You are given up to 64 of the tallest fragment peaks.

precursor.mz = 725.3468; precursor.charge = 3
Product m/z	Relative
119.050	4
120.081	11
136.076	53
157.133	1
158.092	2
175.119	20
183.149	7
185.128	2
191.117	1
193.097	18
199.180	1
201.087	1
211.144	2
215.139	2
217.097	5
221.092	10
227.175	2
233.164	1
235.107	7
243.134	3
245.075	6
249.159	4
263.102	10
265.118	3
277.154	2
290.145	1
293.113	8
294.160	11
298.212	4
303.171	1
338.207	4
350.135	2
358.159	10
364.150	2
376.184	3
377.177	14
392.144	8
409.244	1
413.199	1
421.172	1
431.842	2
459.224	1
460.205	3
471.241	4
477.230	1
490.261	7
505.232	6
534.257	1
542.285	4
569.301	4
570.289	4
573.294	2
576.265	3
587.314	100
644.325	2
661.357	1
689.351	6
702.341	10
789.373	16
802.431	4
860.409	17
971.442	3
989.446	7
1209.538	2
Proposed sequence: FDELLALYGYEASDPISDR (prob. 0.99)
Calculated monoisotopic mass: 2173.0215 Da
Precursor error: -1.4 ppm
Protein: Mesoderm induction early response protein 2 (MIER2, Q8N344)
Location: 87-105
Protein's organism: Homo sapiens
Order not shown by the fragments: F1-D2, L5-A6, G9-Y10
What each peak is: {"587.314": "y5", "136.076": "immonium Y", "175.119": "y1", "193.097": "int. YG-CO", "860.409": "y8", "789.373": "y7", "377.177": "y3", "294.160": "y5(2+)", "120.081": "immonium F", "263.102": "b2", "221.092": "int. YG", "358.159": "int. DEL", "702.341": "y6", "392.144": "b3", "293.113": "int. YE", "183.149": "int. PI-CO", "989.446": "y9", "490.261": "y4", "235.107": "a2", "689.351": "b6", "245.075": "int. DE", "505.232": "b4", "570.289": "y5-NH3", "249.159": "int. LY-CO", "471.241": "int. DELL", "569.301": "y5-H2O", "298.212": "int. LLA", "802.431": "b7", "265.118": "int. YE-CO", "243.134": "int. EL", "971.442": "y9-H2O", "185.128": "int. LA", "350.135": "int. GYE", "364.150": "a3", "211.144": "int. PI", "277.154": "int. LY", "158.092": "y1-NH3", "215.139": "int. EL-CO", "1209.538": "y11", "227.175": "int. LL", "477.230": "a4", "201.087": "int. EA", "421.172": "int. GYEA", "661.357": "a6", "413.199": "int. SDPI", "157.133": "int. LA-CO", "199.180": "int. LL-CO", "290.145": "y2"}

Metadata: The material is from Homo sapiens. Method used for fragmentation: HCD.